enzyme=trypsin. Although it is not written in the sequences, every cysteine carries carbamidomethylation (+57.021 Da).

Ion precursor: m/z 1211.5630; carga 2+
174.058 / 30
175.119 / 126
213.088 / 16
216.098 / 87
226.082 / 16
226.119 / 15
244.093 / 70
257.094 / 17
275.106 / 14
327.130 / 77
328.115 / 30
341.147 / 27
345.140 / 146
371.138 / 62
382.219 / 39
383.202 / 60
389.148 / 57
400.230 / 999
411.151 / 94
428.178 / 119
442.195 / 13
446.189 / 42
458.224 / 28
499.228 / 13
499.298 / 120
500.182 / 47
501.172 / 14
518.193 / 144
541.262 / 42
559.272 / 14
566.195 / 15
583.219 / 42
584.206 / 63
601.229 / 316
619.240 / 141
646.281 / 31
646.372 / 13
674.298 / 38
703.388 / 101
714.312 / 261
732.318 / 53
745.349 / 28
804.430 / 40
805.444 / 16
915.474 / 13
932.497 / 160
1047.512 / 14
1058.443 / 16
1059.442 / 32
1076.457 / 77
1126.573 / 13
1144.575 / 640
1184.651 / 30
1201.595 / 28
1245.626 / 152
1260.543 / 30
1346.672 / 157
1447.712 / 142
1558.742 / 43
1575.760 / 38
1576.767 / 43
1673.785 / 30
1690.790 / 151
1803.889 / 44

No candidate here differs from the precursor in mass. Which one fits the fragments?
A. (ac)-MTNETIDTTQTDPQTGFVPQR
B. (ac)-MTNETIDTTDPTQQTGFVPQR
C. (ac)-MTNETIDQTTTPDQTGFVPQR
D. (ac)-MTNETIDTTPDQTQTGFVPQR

C, namely (ac)-MTNETIDQTTTPDQTGFVPQR.

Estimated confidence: confident, 99%
Peak annotations: y1 at 175.12 | y3 at 400.23 | y4 at 499.30 | y5 at 646.37 | y6 at 703.39 | y7 at 804.43 | y8 at 932.50 | y9 at 1047.51 | y10 at 1144.58 | y11 at 1245.63 | y12 at 1346.67 | y13 at 1447.71 | y14 at 1575.76 | y15 at 1690.79 | y16 at 1803.89 | b1 at 174.06 | b2 at 275.11 | b3 at 389.15 | b4 at 518.19 | b5 at 619.24 | b6 at 732.32 | b9 at 1076.46 | y3-H2O at 382.22 | y3-NH3 at 383.20 | y8-NH3 at 915.47 | y10-H2O at 1126.57 | y14-NH3 at 1558.74 | y15-NH3 at 1673.79 | b2-H2O at 257.09 | b3-H2O at 371.14 | b4-H2O at 500.18 | b4-NH3 at 501.17 | b5-H2O at 601.23 | b6-H2O at 714.31 | b9-H2O at 1058.44 | b9-NH3 at 1059.44 | b11-H2O at 1260.54 | PD internal at 213.09 | TN internal at 216.10 | NE-H2O internal at 226.08 | PQ internal at 226.12 | NE internal at 244.09 | TNE-H2O internal at 327.13 | PDQ internal at 341.15 | TNE internal at 345.14 | TPDQ internal at 442.20 | TNET internal at 446.19 | NETI internal at 458.22 | PDQTGF internal at 646.28 | y14 iso1 at 1576.77